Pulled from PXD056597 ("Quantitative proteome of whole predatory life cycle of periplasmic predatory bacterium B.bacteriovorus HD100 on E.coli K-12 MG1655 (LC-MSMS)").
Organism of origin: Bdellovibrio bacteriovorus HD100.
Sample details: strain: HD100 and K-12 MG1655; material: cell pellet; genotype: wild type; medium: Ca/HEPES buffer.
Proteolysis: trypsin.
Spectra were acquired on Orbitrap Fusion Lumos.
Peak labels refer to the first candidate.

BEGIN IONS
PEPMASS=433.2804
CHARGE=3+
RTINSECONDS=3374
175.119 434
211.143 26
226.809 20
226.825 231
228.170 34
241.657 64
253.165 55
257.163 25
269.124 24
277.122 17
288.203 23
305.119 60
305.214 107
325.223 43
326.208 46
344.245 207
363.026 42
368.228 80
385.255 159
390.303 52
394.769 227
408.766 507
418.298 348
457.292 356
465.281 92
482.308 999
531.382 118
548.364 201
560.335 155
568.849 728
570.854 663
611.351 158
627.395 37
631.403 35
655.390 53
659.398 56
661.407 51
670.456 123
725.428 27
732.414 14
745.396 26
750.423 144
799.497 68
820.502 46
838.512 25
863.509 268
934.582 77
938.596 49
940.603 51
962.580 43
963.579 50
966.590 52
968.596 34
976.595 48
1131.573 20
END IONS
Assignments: 175.119 [y(1)]; 288.203 [y(2)]; 385.255 [y(3)]; 482.308 [y(4)]; 241.657 [y(4)^2+]; 611.351 [y(5)]; 418.298 [b(1)]; 531.382 [b(2)]; 344.245 [b(3)^2+]; 408.766 [b(4)^2+]; 457.292 [b(5)^2+]; 368.228 [y(3)-NH3]; 465.281 [y(4)-NH3]; 750.423 [y(6)-NH3]; 863.509 [y(7)-NH3]; 670.456 [b(3)-NH3]; 799.497 [b(4)-NH3]; 390.303 [a(1)]; 211.143 [internal-PL]; 305.214 [cleaved tag]
Best hit: (tmtpro)-LLREPPLR, probability 0.99
Modified residues: a TMTpro tag on the N-terminus | Molecular formula: C53[13C]7H105N15[15N]2O14 | Calculated mass: 1296.8202 Da | Matched intensity: 56% | Protein's organism: Bdellovibrio bacteriovorus | Observed mass: 1296.819 Da | Order not fixed by the main ion series: none